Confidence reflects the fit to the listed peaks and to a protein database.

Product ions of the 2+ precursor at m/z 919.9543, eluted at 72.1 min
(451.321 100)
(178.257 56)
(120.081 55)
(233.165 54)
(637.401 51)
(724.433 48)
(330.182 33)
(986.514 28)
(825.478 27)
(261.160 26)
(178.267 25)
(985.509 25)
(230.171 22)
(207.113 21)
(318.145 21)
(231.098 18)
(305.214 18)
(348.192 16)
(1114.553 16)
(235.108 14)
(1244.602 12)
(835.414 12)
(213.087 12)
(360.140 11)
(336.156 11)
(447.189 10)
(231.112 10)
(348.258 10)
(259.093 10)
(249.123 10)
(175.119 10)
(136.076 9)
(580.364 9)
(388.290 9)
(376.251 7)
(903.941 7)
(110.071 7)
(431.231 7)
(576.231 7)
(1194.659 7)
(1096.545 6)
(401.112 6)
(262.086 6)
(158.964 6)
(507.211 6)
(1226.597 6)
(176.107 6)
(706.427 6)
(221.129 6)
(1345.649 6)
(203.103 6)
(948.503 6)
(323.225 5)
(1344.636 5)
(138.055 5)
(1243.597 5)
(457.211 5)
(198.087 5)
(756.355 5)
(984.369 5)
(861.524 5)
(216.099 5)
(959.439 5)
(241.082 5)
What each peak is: [(120.081, "immonium F"), (203.103, "internal-TE-CO"), (207.113, "internal-SF-CO"), (213.087, "internal-TE-H2O"), (221.129, "internal-FT-CO"), (231.098, "internal-TE"), (231.112, "internal-FT-H2O"), (233.165, "a2+"), (235.108, "internal-SF"), (241.082, "internal-EE-H2O"), (249.123, "internal-FT"), (259.093, "internal-EE"), (261.160, "b2+"), (262.086, "internal-C(cam)T"), (305.214, "tag ion"), (318.145, "internal-SFT-H2O"), (330.182, "b3-H2O+"), (336.156, "internal-SFT"), (348.192, "b3+"), (360.140, "internal-TEE"), (451.321, "y1+"), (507.211, "internal-FTEE"), (637.401, "y2+"), (706.427, "y3-H2O+"), (724.433, "y3+"), (825.478, "y4+"), (985.509, "y5+"), (986.514, "y5+ iso1"), (1096.545, "y6-H2O+"), (1114.553, "y6+"), (1243.597, "y7+"), (1344.636, "y8+"), (1345.649, "y8+ iso1")]
First choice: FLSFTEEC(cam)TSWK(tmtpro)
Chance of being right: 99%
Lower-ranked matches: none in contention
Mods: carbamidomethylation on C8 and a TMTpro tag on K12
Molecular formula: C78[13C]7H124N16[15N]2O25S
Precursor error: +3.2 ppm
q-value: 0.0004
Precursor neutral mass: 1837.894 Da
Residues the ladder does not order: F1-L2

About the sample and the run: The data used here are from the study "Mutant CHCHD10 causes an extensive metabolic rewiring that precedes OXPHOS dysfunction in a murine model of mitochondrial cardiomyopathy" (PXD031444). This sample is of Mus musculus origin. Recorded for this sample: material: heart. Peptides were generated by digestion with trypsin. How were the spectra acquired? On Orbitrap Fusion Lumos, using HCD.